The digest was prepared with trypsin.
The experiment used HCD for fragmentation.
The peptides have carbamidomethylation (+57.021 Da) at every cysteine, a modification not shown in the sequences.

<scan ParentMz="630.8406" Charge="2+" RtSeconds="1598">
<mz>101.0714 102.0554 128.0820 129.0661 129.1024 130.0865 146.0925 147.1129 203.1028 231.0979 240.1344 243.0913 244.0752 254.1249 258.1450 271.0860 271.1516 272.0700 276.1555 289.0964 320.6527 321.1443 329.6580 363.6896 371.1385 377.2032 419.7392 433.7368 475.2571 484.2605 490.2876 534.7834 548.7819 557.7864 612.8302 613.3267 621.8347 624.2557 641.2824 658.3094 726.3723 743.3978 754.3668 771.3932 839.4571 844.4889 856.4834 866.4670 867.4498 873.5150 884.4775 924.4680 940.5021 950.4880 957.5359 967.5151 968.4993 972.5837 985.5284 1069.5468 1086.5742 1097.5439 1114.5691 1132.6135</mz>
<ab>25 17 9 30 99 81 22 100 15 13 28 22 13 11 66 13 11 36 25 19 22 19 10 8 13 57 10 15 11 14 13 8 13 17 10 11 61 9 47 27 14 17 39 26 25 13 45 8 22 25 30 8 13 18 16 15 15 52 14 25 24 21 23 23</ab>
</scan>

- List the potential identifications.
  QCVNRIITEK
ID confidence: 0.99
Lower-ranked matches: n/a

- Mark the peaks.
  a1: 101.0714
E immonium: 102.0554
y1-H2O: 129.1024
y1-NH3: 130.0865
y1: 147.1129
internal TE-CO: 203.1028
internal TE: 231.0979
y2-H2O: 258.1450
b2-H2O: 271.0860
internal NR: 271.1516
b2-NH3: 272.0700
y2: 276.1555
b2: 289.0964
b5-H2O++: 320.6527
b5-NH3++: 321.1443
b5++: 329.6580
b3-NH3: 371.1385
y3: 377.2032
b7-H2O++: 433.7368
b8-H2O++: 484.2605
y4: 490.2876
b9-H2O++: 548.7819
b9++: 557.7864
precursor-H2O++: 621.8347
b5-NH3: 641.2824
b5: 658.3094
a6: 743.3978
b6-NH3: 754.3668
b6: 771.3932
y7-NH3: 856.4834
b7-H2O: 866.4670
b7-NH3: 867.4498
y7: 873.5150
b7: 884.4775
a8: 957.5359
b8-H2O: 967.5151
b8-NH3: 968.4993
y8: 972.5837
b8: 985.5284
a9: 1086.5742
b9-NH3: 1097.5439
b9: 1114.5691
y9: 1132.6135